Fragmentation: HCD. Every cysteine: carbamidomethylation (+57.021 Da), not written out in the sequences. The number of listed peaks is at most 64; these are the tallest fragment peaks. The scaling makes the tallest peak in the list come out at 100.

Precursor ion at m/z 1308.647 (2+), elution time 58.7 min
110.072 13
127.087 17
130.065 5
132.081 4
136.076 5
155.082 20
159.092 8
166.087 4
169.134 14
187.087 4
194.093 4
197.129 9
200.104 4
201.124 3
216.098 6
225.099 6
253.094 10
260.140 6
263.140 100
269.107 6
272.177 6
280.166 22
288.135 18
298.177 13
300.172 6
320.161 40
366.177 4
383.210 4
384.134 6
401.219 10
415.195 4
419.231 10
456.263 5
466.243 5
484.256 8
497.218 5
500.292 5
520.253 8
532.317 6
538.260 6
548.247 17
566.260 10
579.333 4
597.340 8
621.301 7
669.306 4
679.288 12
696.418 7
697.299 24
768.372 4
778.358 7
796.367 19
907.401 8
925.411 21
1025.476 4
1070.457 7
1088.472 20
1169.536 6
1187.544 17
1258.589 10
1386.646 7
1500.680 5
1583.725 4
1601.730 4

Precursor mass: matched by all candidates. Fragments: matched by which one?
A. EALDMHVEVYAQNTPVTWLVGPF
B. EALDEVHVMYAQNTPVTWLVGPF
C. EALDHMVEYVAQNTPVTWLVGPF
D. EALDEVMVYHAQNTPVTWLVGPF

Candidate C: EALDHMVEYVAQNTPVTWLVGPF. b and y ion matches: 13 for A, 10 for B, 15 for C and 10 for D.

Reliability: very strong, 99%
Peaks accounted for: y2+ (263.140), y3+ (320.161), b6+ (697.299), int(TPV-H2O) (280.166), b8+ (925.411), int(GP) (155.082), b9+ (1088.472), b7+ (796.367), int(TW) (288.135), b5-H2O+ (548.247), int(GP-CO) (127.087), b10+ (1187.544), int(PV-CO) (169.134), int(TPV) (298.177), imm(H) (110.072), b6-H2O+ (679.288), y4-H2O+ (401.219), b5+ (566.260), b11+ (1258.589), int(DH) (253.094), y4+ (419.231), int(PV) (197.129), b8-H2O+ (907.401), imm(W) (159.092), int(PVTWL) (597.340), int(PVTW) (484.256), b7-H2O+ (778.358), b9-H2O+ (1070.457), b12+ (1386.646), a5+ (538.260), int(DH-CO) (225.099), int(TW-CO) (260.140), int(NT) (216.098), int(DHM) (384.134), int(WL-CO) (272.177), int(HM) (269.107), int(WL) (300.172), y5+ (532.317), b10-H2O+ (1169.536), b13+ (1500.680), imm(Y) (136.076), int(LDHM) (497.218), int(WLVG) (456.263), y1+ (166.087), b14+ (1601.730), int(AQ) (200.104), int(AQNT) (415.195), b14-H2O+ (1583.725), a6+ (669.306), a7+ (768.372), int(LDH) (366.177), int(VT) (201.124)